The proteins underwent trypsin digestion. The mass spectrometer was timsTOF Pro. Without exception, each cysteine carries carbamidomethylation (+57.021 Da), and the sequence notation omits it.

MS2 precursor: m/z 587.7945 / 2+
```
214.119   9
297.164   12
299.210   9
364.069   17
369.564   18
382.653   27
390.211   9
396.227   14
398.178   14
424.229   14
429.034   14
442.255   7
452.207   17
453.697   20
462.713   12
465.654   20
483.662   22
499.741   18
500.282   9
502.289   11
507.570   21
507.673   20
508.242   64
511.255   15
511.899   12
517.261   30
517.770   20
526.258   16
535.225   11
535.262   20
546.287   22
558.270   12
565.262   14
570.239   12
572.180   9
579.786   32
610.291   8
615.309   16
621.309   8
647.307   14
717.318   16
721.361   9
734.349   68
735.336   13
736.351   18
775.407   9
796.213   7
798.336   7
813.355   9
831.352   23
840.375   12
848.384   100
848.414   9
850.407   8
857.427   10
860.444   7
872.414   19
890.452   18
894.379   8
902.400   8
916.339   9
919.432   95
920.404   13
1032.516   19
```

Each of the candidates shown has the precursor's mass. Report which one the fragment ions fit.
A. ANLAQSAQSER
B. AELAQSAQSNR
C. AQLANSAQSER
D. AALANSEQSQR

D, sequence AALANSEQSQR.

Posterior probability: 99%
Labelled peaks: y3 390.211; y5 647.307; y6 734.349; y7 848.384; y8 919.432; y9 1032.516; b9 872.414; y6-17 717.318; y7-17 831.352; y8-17 902.400; y9-17^2 508.242; b6-17 511.255